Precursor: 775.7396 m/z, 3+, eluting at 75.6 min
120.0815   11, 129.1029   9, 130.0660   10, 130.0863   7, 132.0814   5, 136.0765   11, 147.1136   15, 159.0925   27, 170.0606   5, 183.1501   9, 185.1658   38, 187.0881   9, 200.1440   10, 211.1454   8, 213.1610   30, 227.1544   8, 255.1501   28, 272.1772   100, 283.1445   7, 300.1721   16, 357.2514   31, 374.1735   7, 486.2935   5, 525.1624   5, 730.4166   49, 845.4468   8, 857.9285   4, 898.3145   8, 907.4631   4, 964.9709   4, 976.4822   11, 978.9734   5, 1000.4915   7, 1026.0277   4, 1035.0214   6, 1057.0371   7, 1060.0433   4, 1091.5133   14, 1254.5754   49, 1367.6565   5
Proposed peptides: no reliable match

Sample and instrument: Peptides were generated by digestion with trypsin. The spectra were recorded with HCD fragmentation.